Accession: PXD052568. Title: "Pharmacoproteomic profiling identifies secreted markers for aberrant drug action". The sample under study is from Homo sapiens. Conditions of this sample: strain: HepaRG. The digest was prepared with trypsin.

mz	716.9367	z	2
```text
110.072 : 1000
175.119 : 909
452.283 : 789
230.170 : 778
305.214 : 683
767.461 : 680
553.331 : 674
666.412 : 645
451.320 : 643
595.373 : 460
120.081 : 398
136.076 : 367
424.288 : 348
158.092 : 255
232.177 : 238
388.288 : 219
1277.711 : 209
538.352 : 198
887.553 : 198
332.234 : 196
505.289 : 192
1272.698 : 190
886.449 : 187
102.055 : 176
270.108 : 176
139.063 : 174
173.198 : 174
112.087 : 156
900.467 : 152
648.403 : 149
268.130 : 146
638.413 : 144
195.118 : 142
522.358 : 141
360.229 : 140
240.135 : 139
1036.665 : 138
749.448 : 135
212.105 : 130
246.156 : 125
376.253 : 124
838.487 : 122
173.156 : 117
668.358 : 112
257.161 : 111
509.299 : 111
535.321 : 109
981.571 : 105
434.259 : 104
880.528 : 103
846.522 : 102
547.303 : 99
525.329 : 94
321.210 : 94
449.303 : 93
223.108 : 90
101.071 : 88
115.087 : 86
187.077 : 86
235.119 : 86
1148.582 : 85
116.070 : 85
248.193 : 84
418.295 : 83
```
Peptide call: [+304.2071]-FTITAGSK[+304.2071] (secure, 99%)
Modifications: a TMTpro tag on the N-terminus and a TMTpro tag on K8; Chemical formula: C53[13C]14H111N11[15N]4O18; Error: +0.4 ppm; Explained intensity: 41%; From protein: Fatty acid-binding protein, liver (FABP1, P07148); Residues: 50-57; Taxon: Homo sapiens
Peak annotations:
120.081	imm(F)
305.214	intact tag
424.288	a_1
451.320	y_1
452.283	b_1
525.329	a_2
535.321	b_2-H2O
538.352	y_2
553.331	b_2
595.373	y_3
638.413	a_3
648.403	b_3-H2O
666.412	b_3
749.448	b_4-H2O
767.461	b_4
838.487	b_5